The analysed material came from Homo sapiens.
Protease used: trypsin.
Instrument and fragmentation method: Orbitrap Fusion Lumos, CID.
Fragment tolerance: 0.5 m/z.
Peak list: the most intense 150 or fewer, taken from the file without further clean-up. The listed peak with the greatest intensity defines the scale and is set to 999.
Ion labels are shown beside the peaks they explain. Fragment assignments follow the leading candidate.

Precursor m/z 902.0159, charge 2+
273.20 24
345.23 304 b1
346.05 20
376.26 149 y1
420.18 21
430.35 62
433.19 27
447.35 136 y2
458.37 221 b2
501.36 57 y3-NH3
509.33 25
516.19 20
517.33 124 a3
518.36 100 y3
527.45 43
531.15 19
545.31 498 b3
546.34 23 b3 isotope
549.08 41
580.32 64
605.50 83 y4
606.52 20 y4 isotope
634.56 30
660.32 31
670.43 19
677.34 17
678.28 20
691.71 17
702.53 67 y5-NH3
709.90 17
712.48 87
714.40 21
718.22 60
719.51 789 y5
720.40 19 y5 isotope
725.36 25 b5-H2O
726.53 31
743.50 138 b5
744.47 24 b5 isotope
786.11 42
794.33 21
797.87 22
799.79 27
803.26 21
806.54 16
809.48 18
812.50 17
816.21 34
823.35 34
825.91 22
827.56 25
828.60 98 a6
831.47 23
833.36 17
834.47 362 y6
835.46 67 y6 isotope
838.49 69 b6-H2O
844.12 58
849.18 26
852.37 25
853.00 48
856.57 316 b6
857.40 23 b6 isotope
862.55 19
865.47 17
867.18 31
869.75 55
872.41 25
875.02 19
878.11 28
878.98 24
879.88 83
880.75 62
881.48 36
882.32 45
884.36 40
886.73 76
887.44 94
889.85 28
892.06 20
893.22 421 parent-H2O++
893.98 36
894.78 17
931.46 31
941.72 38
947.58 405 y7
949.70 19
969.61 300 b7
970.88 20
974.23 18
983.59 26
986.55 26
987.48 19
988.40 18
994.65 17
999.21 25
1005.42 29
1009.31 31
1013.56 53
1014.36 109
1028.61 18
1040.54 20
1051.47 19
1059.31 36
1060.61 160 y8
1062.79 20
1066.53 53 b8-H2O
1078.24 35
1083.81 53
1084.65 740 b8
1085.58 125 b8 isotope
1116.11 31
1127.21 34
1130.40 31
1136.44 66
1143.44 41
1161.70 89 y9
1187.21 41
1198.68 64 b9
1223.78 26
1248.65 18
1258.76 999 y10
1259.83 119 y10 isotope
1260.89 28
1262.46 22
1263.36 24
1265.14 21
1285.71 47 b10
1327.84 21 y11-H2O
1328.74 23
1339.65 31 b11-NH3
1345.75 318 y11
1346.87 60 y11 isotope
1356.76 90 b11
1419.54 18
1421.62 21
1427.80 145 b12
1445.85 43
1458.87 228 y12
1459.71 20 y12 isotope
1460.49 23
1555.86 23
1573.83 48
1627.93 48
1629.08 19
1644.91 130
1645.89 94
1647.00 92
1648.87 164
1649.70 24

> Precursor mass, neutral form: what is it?
1802.017 Da, calculated as (m/z − 1.00728) × 2.

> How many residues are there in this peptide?
13 residues long.

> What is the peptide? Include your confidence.
[+229.1629]-DLSPTLIDNSAAK[+229.1629]
Posterior probability: 99%
Other contenders: none close